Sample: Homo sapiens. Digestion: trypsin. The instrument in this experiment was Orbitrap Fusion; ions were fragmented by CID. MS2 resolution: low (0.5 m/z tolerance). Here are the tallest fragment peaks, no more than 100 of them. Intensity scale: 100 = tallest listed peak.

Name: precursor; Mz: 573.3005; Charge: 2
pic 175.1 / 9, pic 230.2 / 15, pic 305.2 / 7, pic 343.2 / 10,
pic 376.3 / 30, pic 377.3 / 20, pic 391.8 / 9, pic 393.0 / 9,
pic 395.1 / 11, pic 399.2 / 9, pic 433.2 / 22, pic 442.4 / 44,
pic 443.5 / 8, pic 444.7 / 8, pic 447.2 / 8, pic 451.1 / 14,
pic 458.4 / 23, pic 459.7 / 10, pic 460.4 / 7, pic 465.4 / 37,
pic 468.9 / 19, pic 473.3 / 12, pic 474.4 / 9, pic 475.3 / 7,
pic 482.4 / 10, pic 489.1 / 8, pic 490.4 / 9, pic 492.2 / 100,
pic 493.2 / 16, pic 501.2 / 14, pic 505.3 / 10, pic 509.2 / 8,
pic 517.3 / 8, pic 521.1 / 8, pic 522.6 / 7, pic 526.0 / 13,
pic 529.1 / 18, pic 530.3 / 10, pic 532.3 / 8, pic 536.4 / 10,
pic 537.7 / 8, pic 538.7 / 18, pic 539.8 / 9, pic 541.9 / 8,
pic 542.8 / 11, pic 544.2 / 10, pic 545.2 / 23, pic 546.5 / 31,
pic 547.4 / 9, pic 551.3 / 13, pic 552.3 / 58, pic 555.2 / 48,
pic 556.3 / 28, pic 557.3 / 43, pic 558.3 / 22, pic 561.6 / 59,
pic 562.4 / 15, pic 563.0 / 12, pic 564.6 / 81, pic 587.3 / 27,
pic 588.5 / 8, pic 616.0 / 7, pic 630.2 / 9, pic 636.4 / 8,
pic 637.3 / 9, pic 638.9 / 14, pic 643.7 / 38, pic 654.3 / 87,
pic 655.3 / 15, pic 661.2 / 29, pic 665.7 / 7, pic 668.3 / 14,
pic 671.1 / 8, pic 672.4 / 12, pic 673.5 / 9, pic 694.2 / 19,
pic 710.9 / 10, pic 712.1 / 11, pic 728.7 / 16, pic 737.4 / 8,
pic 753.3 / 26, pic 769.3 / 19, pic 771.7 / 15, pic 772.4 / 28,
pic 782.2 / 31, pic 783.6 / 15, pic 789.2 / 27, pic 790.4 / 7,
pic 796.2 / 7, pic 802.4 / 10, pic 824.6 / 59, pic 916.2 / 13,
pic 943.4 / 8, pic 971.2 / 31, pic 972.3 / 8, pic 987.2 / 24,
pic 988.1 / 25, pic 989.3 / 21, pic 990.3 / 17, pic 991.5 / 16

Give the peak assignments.
y1 +R at 175.1, y5 at 654.3, y6 +D at 769.3, b2 +[TMT6plex]-FD at 492.2, b4 +FN at 753.3, y2-NH3 at 305.2, y5-H2O at 636.4, y5-NH3 at 637.3, precursor-H2O++ at 564.6, b2 13C at 493.2, y5 13C at 655.3

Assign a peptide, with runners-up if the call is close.
- [TMT6plex]-FDFNAFR (0.99)

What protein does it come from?
Mannosyl-oligosaccharide 1,2-alpha-mannosidase IC (MAN1C1, Q9NR34), residues 143 to 149.

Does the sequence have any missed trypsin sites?
No, none.

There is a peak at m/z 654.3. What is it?
Identity of m/z 654.3: y5 - the last 5 residues (FNAFR), charge 1+.

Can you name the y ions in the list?
y1, y5 and y6.